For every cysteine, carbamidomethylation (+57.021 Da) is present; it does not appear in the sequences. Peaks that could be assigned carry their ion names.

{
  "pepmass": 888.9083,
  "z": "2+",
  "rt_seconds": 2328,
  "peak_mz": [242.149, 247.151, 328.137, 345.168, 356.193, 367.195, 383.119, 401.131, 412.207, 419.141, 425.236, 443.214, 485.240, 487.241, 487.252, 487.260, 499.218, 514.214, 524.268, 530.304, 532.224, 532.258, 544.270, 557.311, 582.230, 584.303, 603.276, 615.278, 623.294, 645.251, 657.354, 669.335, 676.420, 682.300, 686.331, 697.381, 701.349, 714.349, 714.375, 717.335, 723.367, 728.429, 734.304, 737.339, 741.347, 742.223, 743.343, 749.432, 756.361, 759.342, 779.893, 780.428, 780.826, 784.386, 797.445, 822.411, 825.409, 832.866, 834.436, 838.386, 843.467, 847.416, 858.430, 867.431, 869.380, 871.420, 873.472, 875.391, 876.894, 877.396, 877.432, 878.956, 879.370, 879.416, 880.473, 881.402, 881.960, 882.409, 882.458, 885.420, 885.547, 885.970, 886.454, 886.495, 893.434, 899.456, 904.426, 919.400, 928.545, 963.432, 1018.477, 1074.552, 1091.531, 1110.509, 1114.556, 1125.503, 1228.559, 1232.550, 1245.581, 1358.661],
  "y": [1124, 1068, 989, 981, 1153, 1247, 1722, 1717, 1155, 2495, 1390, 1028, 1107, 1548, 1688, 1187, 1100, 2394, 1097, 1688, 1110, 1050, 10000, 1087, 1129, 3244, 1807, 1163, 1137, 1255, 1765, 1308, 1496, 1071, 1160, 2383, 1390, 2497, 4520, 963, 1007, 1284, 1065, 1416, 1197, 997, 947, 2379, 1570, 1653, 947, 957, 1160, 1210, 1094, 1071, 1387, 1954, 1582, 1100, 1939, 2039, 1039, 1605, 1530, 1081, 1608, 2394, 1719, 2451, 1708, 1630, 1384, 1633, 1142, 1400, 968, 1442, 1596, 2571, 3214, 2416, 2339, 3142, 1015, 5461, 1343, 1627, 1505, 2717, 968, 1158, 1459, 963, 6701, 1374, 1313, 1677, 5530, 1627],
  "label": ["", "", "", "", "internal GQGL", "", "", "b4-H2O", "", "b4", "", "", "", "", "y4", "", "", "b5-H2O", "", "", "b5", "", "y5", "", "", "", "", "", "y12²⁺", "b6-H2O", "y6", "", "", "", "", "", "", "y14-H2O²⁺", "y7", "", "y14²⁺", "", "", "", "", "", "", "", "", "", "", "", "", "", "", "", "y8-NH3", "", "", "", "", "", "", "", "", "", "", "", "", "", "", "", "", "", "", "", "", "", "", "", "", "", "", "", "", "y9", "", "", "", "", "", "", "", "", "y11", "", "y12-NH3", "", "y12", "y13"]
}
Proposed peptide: DESSIMSQGQGLGPDQK
Confidence in the match: confident
Modified residues: none | Elemental formula: C71H117N21O30S | Theoretical neutral mass: 1775.7996 Da | Precursor mass error: +1.4 ppm | Backbone bonds with an ion: 9 of 16 | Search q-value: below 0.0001 | Observed mass: 1775.802 Da

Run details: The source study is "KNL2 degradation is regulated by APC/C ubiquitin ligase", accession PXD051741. Species sampled: Arabidopsis thaliana. Experimental condition: extract: IgG bead affinity purification, in-gel tryptic digest. The protease used was trypsin. MS/MS acquired on maXis.